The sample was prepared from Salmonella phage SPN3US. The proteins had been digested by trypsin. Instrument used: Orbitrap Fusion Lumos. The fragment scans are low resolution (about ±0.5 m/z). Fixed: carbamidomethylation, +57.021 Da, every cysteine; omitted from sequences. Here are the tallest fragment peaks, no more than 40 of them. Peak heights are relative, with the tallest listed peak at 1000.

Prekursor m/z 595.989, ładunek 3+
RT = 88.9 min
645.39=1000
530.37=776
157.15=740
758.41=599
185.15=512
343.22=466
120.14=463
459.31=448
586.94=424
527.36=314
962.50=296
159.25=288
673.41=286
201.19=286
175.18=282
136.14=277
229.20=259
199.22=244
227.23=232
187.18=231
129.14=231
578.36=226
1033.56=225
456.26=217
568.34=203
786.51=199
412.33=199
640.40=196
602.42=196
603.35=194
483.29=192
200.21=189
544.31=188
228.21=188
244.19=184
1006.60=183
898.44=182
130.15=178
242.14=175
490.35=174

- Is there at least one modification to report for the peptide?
  Yes. The peptide carries the following: oxidation on M10.

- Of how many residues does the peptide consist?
  Peptide length = 17 residues.

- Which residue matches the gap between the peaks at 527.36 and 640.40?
  The gap comes to 113.04. The residue that fits is leucine or isoleucine (L/I), residue mass 113.08.

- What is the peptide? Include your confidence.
  1. AIINDILAGM(ox)LDAGQVR, secure, 99%

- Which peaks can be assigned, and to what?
  157.15 -> a2 or y1-H2O; 175.18 -> y1; 185.15 -> b2; 412.33 -> b4; 459.31 -> y4; 527.36 -> b5; 530.37 -> y5; 640.40 -> b6; 645.39 -> y6; 758.41 -> y7; 962.50 -> y9; 1033.56 -> y10